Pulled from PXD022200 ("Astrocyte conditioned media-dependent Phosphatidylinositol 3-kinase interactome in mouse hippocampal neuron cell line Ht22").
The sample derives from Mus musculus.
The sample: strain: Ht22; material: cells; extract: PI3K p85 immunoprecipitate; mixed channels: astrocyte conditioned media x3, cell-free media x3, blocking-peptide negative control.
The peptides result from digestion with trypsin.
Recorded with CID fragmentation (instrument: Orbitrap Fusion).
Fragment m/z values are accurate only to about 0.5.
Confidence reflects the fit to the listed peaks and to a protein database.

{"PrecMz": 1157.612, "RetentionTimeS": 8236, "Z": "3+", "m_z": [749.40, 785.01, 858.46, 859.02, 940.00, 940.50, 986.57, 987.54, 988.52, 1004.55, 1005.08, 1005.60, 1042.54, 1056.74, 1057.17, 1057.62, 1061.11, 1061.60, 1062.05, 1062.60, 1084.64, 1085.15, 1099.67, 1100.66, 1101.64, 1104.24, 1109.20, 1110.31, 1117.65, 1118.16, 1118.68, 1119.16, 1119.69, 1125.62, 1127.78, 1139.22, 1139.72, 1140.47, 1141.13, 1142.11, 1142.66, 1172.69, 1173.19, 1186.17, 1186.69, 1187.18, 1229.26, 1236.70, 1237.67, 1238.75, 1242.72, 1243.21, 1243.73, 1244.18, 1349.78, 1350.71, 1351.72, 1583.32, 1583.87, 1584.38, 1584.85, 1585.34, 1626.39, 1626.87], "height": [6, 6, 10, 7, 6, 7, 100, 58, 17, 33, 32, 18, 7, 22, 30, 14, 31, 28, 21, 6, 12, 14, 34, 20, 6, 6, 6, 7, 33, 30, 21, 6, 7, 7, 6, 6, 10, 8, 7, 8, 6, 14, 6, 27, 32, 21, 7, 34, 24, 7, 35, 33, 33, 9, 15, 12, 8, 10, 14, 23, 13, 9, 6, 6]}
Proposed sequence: [iTRAQ8plex]-FNK[iTRAQ8plex]EQQNAFYEILHLPNLTEEQR selected as M+1
Probability correct: 0.40
Lower-ranked matches: [iTRAQ8plex]-FNK[iTRAQ8plex]EQQNAFYEILHLPNLTEEQ[Deamidated]R (0.25); [iTRAQ8plex]-FNK[iTRAQ8plex]EQQNAFYEILHLPN[Deamidated]LTEEQR (0.15); something unlisted (0.20)
Protein's organism: Staphylococcus aureus | Precursor neutral mass: 3469.814 Da (M+1 peak)
Peak annotations, assuming the first: y8 986.57, y9 1099.67, y10 1236.70, y11 1349.78, b4 1127.78, b7++ 749.40, b8++ 785.01, b9++ 858.46, b10++ 940.00, b11++ 1004.55, b12++ 1061.11, b13++ 1117.65, b14++ 1186.17, b15++ 1242.72, b21++ 1584.38, b21+++ 1056.74, y8 13C 987.54, y9 13C 1100.66, y10 13C 1237.67, y11 13C 1350.71